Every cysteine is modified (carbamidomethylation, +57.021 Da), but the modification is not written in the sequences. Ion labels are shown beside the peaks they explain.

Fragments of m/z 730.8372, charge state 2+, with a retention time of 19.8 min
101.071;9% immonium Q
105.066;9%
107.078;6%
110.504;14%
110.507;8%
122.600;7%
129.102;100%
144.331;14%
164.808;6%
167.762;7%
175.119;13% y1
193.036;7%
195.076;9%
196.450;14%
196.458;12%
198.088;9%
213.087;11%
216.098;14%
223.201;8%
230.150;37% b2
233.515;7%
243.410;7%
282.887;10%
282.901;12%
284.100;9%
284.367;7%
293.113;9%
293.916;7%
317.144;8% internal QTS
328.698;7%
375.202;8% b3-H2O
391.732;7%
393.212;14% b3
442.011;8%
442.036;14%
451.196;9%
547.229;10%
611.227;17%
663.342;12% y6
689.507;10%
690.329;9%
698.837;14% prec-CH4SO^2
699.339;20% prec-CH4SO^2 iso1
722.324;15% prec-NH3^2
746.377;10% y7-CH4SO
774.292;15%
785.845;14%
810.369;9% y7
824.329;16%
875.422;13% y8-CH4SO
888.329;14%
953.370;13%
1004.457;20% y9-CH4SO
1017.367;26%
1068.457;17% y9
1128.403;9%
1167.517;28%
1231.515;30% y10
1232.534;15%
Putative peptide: TKYEEM(+15.99)QTSATR, 0.90
Error: -1.0 ppm; Cleavages seen: 5 of 11; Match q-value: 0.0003; Observed mass: 1459.660 Da; Order not fixed by the main ion series: T1-K2, Q7-T11
Likely also present: ETSQENYCEM(+15.99)R, charge 2, m/z 731.78; its peaks: 451.20 y3, 611.23 y4, 774.29 y5, 888.33 y6, 1017.37 y7

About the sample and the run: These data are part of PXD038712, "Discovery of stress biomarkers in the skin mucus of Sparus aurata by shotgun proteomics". The material is from Sparus aurata. Sample conditions: material: skin mucus; treatment: hypoxia. For digestion, trypsin was used. Instrument of acquisition: Q Exactive.